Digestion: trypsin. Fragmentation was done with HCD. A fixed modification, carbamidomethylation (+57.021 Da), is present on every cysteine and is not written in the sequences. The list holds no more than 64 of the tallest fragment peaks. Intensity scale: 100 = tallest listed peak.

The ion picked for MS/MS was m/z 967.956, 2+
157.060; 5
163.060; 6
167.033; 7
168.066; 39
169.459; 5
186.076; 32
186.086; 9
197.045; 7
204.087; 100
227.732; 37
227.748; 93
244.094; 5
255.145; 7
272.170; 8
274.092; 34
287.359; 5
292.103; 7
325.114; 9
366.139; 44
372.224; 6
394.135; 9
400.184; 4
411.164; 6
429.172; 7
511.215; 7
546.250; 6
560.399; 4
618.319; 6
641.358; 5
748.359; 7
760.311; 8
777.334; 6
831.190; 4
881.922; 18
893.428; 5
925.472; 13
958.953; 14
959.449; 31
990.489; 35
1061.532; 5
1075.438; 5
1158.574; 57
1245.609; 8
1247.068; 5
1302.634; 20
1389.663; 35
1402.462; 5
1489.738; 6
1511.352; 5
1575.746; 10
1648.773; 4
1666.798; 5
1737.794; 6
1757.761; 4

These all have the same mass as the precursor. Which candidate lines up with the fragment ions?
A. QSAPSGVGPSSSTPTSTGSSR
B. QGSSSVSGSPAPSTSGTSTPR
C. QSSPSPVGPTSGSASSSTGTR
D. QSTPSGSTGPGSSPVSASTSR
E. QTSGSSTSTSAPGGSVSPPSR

Answer: B (QGSSSVSGSPAPSTSGTSTPR).

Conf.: 99%
Identified fragments:
m/z 186.086: b2
m/z 255.145: y2-NH3
m/z 272.170: y2
m/z 429.172: b5-H2O
m/z 546.250: b6
m/z 618.319: y6
m/z 760.311: b9-NH3
m/z 777.334: b9
m/z 893.428: y9
m/z 958.953: precursor-H2O²⁺
m/z 959.449: precursor-NH3²⁺
m/z 990.489: y10
m/z 1061.532: y11
m/z 1158.574: y12
m/z 1245.609: y13
m/z 1302.634: y14
m/z 1389.663: y15
m/z 1575.746: y17